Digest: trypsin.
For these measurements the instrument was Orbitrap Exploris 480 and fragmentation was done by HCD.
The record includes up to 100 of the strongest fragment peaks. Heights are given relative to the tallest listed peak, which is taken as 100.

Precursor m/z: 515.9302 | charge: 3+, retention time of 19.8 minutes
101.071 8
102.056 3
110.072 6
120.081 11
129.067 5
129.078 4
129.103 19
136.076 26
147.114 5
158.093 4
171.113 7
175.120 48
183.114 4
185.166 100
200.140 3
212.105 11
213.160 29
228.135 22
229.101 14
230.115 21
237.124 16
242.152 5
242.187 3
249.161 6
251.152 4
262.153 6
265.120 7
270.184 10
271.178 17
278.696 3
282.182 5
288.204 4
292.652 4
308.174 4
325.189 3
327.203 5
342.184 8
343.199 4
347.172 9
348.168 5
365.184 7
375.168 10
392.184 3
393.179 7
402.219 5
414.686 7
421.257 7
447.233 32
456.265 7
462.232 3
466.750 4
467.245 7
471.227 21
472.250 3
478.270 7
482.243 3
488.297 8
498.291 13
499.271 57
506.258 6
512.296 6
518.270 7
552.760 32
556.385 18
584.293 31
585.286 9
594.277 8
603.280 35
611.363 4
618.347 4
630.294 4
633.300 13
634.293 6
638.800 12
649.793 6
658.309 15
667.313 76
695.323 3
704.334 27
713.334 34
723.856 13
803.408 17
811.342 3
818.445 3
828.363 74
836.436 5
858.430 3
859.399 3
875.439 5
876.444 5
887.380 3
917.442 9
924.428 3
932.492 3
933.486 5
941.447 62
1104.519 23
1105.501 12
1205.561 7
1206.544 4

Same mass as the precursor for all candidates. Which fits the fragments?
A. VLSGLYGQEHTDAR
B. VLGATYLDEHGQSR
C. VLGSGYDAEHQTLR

B
Count the b and y ions that match: 6 for A, 19 for B and 7 for C.

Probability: 99%
Marked peaks: y1 (175.120); y2 (262.153); y4 (447.233); y5 (584.293); y5^2 (292.652); y6 (713.334); y7 (828.363); y7^2 (414.686); y8 (941.447); y8^2 (471.227); y9 (1104.519); y9^2 (552.760); y10 (1205.561); y10^2 (603.280); y11^2 (638.800); y12^2 (667.313); y13^2 (723.856); b2 (213.160); b3 (270.184); y1-NH3 (158.093); y6-H2O (695.323); y6-H2O^2 (348.168); y7-NH3 (811.342); y8-NH3 (924.428); y10-H2O^2 (594.277); y11-NH3^2 (630.294); y12-H2O^2 (658.309); a2 (185.166); a3 (242.187); int. GA (129.067); int. LG (171.113); int. GAT-H2O (212.105); int. GAT (230.115); int. TY-CO (237.124); int. LGA (242.152); int. TY (265.120); int. LGAT (343.199); int. YLD (392.184); int. GATY (393.179); imm. Q (101.071); imm. E (102.056); imm. H (110.072); imm. Y (136.076)